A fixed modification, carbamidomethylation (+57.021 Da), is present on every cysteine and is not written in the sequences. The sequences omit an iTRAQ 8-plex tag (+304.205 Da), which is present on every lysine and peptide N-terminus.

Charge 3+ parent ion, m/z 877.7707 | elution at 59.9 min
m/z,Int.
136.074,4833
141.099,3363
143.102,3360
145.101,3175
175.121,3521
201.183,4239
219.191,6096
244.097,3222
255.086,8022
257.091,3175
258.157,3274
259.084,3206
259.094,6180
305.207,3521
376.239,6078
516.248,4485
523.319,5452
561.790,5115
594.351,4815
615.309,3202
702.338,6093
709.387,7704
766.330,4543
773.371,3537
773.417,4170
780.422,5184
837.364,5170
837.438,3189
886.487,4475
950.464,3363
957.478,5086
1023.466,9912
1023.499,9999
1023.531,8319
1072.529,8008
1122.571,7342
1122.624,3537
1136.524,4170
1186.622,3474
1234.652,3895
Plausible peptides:
  AFADAGADVLFIDALASVEEM[+15.9949]R (0.99)
Modified residues: oxidation on M21
Formula: C109[13C]7H183N28[15N]O38S
Theoretical neutral mass: 2630.3205 Da
Precursor mass error: -11.5 ppm
Intensity explained: 43%
Cleavages seen: 12 of 21
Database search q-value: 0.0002
Residues the ladder does not order: A1-F2, A7-D8, L10-I12, D13-A14, S17-M21
Assignments: y(1) 175.121 | y(2)-CH4SO 258.157 | b(2) 523.319 | b(3) 594.351 | y(5)-CH4SO 615.309 | y(6)-CH4SO 702.338 | b(4) 709.387 | y(6) 766.330 | b(5) 780.422 | y(7) 837.364 | b(6) 837.438 | y(8) 950.464 | b(8) 1023.499 | y(10)-CH4SO 1072.529 | b(9) 1122.571 | y(10) 1136.524

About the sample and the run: Source organism: Arachis hypogaea. Sample conditions: run type: fraction series; material: shell; extract: high-pH reversed-phase peptide fraction; itraq channels: mixed treatment conditions. The proteins underwent trypsin digestion. Mass spectrometer: TripleTOF 5600.